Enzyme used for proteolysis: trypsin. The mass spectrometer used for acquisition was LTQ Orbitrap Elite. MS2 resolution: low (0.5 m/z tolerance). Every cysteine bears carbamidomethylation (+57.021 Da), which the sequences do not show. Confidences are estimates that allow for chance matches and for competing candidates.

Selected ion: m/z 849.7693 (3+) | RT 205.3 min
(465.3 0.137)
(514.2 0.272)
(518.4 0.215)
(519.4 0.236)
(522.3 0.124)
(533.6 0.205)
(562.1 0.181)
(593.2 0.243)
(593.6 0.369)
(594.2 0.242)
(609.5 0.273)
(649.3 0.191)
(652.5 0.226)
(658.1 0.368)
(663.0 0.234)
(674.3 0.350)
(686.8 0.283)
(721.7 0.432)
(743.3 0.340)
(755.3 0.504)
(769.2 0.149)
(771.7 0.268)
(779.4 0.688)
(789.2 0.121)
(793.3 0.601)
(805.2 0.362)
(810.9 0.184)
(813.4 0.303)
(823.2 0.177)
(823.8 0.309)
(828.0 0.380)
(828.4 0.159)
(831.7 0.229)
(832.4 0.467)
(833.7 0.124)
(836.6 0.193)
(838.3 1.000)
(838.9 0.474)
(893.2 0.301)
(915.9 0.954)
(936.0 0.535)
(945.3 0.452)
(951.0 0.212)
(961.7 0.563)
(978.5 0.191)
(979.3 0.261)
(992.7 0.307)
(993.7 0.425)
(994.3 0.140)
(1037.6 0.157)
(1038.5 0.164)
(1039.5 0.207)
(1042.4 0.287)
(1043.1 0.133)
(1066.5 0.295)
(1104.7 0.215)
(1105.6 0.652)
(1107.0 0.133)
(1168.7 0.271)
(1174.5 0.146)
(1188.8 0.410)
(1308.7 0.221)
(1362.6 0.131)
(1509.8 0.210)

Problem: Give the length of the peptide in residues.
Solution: Length: 21 residues.

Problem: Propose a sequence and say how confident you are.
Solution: NARPGYLEHFWALVNWEFVAK
Est. probability: 99%

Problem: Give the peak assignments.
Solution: y6 = 779.4; y7 = 893.2; y8 = 992.7; y9 = 1105.6; y11 = 1362.6; y12 = 1509.8; y12^2+ = 755.3; y13^2+ = 823.8; y15^2+ = 945.3; b9 = 1038.5; b10^2+ = 593.6; b11^2+ = 686.8; b12^2+ = 721.7; b14^2+ = 828.0; b16^2+ = 978.5; b16^3+ = 652.5; b17^2+ = 1042.4

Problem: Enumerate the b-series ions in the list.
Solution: b9, b10, b11, b12, b14, b16 and b17.

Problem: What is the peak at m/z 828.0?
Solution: m/z: 828.0 | Ion: b14^2+ | Description: the first 14 residues (NARPGYLEHFWALV), charge 2+